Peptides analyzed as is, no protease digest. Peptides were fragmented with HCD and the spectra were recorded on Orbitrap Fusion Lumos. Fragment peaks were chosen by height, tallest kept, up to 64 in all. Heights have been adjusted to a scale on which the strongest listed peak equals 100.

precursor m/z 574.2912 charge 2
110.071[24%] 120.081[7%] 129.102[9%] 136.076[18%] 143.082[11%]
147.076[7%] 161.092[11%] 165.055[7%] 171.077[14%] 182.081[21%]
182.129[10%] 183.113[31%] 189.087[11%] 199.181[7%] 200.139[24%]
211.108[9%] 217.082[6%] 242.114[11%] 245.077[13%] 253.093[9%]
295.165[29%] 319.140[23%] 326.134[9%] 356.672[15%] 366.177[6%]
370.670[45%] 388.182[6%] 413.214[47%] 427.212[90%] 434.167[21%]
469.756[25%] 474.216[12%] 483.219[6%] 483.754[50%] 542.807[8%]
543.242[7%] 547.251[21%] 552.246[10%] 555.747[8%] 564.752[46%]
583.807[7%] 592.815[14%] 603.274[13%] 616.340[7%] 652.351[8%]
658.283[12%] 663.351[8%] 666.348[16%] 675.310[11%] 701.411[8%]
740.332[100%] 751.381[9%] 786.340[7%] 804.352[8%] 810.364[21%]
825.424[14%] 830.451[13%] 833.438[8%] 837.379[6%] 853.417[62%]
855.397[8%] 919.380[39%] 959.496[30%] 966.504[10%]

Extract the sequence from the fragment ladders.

Charge 2+ and m/z 574.2912 put the neutral mass of the precursor at 1146.568 Da.

y series | from C-terminus | start H2O + H+ (19.018):
y1 182.081: +163.063 = Y
y2 295.165: +113.084 = L/I
y(n) 701.411: +406.246 = an unassigned stretch
y(n) 830.451: +129.040 = E
y(n) 959.496: +129.045 = E
From: last y ion; to: whole peptide (MH+); difference: 188.08 = maybe G + M, or S + T; order not shown

In the b series, reading runs from the N-terminus and begins at a proton (1.007):
b2 189.087: +188.080 = maybe G + M, or S + T; order not shown
b(n) 603.274: +414.187 = an unassigned stretch
b(n) 740.332: +137.058 = H
b(n) 853.417: +113.085 = L/I
b(n) 966.504: +113.087 = L/I
MH+ less water exceeds the last b ion by 163.06, corresponding to Y

b 603.274 plus y 701.411 differs from the neutral mass plus two protons by 156.10 = R

The steps fix <188.080>EERHLLY, where a mass stands for residues that they leave open. Each L may be isoleucine.

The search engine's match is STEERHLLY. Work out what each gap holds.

188.080: ST, 188.080 by calculation
The peptide's calculated mass is 1146.567 Da.

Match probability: 99%
Peak assignments:
ion	m/z
H immonium	110.071
Y immonium	136.076
a2	161.092
b2-H2O	171.077
y1	182.081
b2	189.087
y2	295.165
b6++	370.670
b7++	427.212
b8++	483.754
b5	603.274
y5	701.411
b6	740.332
a7	825.424
y6	830.451
b7	853.417
y7	959.496
b8	966.504